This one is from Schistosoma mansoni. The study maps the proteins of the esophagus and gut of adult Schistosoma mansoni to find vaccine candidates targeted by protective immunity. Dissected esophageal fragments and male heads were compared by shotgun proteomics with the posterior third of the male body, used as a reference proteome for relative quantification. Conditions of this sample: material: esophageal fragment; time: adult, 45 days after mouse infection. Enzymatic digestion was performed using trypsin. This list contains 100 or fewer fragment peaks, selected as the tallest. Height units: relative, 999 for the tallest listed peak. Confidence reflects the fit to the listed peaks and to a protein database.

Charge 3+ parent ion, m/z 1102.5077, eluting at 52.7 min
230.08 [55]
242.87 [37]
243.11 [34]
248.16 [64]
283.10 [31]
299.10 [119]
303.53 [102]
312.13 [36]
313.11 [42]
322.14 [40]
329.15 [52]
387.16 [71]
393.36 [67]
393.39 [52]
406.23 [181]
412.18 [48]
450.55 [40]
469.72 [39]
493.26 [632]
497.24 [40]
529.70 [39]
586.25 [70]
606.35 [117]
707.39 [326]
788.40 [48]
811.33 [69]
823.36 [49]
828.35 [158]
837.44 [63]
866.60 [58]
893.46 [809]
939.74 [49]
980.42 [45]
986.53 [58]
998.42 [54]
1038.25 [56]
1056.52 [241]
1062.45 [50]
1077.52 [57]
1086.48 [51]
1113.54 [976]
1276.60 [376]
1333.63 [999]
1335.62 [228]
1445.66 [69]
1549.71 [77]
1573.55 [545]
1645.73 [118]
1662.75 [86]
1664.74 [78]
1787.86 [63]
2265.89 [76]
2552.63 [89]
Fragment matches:
1333.63,y13
1113.54,y11
893.46,y9
493.26,y5
1276.60,y12
707.39,y7
1056.52,y10
406.23,y4
828.35,b7
1645.73,y16-NH3
606.35,y6
1662.75,y16
387.16,int NSQG
586.25,b5
811.33,b7-NH3
248.16,y2
230.08,int ND
998.42,b9-H2O
329.15,int VND
322.14,int TGY
243.11,int NQ
Candidate: YTTGYNQSTVNDSLVNSQGYGYGETISGTTK, 0.90
Calculated monoisotopic mass: 3304.5008 Da | Error: +0.2 ppm | Matched intensity: 69% | Backbone bonds with an ion: 13 of 30 | Source protein: Putative solute carrier family 17, member 7 (Vesicular glutamate transporter) (A0A3Q0KLG2) | Precursor neutral mass: 3304.501 Da